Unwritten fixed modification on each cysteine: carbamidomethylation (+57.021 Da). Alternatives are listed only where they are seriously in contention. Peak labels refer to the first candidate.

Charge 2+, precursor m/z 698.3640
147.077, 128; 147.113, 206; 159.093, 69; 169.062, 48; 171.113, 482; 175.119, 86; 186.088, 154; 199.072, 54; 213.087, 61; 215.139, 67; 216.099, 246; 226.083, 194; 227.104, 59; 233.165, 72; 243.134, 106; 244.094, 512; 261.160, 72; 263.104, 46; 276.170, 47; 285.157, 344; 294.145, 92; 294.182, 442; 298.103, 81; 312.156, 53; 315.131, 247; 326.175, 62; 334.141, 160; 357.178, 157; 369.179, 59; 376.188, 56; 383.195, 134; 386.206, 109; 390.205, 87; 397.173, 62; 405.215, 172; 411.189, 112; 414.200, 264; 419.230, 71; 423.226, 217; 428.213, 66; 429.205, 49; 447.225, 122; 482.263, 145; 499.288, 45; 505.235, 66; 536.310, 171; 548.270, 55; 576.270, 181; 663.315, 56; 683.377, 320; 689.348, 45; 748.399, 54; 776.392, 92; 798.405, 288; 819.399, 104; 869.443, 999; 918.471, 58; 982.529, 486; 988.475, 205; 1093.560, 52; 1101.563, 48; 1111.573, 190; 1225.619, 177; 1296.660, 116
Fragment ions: 869.443: y(7); 244.094: int(NE); 982.529: y(8); 171.113: b(2); 294.182: y(2); 285.157: b(3); 683.377: y(5); 798.405: y(6); 414.200: b(4); 315.131: int(ANE); 216.099: int(NE-CO); 423.226: y(3); 147.113: y(1); 226.083: int(NE-H2O); 1111.573: y(9); 1225.619: y(10); 405.215: y(3)-H2O; 536.310: y(4); 334.141: int(ADF); 357.178: int(NEI); 186.088: int(AN); 447.225: int(IADF); 1296.660: y(11); 386.206: a(4); 243.134: int(EI); 390.205: int(FLE); 233.165: int(FL-CO); 261.160: int(FL); 215.139: int(EI-CO); 428.213: int(ANEI); 505.235: int(DFLE); 397.173: b(4)-NH3; 376.188: int(DFL); 1093.560: y(9)-H2O; 276.170: y(2)-H2O; 263.104: int(DF)
Call: VANEIADFLEFK
Conf.: 99%
Alternatives: -
Modifications: none; Elemental formula: C65H98N14O20; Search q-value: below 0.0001; Taxon: Bombyx mori; Measured neutral mass: 1394.713 Da

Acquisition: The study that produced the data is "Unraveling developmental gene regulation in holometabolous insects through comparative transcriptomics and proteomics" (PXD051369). The sample under study is from Bombyx mori. Experimental condition: material: whole animal; time: pupa, day 3 post-pupation; stage: pupa. The digestion used trypsin. Instrument: Orbitrap Exploris 480 (fragmentation by HCD).